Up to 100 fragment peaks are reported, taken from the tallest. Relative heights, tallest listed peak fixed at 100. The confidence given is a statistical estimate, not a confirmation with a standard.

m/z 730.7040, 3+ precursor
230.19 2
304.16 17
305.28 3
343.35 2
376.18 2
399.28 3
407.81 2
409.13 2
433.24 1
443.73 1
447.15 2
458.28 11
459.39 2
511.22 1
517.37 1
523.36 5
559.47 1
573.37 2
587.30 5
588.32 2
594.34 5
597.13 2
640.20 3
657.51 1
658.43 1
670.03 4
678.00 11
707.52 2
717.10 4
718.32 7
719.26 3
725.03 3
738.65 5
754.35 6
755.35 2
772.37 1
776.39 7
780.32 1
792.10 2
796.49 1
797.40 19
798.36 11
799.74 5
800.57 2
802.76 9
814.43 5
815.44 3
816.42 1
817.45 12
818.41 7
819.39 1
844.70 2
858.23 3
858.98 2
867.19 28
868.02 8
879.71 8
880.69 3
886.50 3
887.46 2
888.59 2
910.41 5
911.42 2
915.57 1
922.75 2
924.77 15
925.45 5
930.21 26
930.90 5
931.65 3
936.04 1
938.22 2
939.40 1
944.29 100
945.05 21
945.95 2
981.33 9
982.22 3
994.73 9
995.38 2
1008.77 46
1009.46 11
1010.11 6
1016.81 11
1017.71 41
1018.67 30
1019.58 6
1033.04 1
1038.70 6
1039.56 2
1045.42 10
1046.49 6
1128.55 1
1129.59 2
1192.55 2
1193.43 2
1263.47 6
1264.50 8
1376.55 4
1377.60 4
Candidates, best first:
1) (+229.16)-IDEMVC(+125.05)FALPQREER, 99%
PTMs: a TMT 6/10/11-plex tag on the N-terminus and N-ethylmaleimide on C6; Calculated monoisotopic mass: 2189.0812 Da; Error: +4.1 ppm; Explained intensity: 47%; Bonds covered: 10 of 14; Precursor neutral mass: 2189.090 Da
Fragment annotation:
304.16  y2
407.81  y6²⁺
458.28  b2
459.39  b2 13C
573.37  y9²⁺
587.30  b3
588.32  b3 13C
718.32  b4
719.26  b4 13C
797.40  y6-NH3
798.36  y6-NH3 13C
802.76  y12²⁺
814.43  y6
815.44  y6 13C
817.45  b5
818.41  b5 13C
867.19  y13²⁺
924.77  y14²⁺
944.29  b13²⁺
1008.77  b14²⁺
1045.42  b6
1046.49  b6 13C
1192.55  b7

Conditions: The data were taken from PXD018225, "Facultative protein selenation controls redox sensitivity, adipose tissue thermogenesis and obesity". Biological source: Mus musculus. Proteins were digested with trypsin. Spectra were acquired by CID fragmentation; the instrument was LTQ Orbitrap Velos. Fragment tolerance: 0.5 m/z.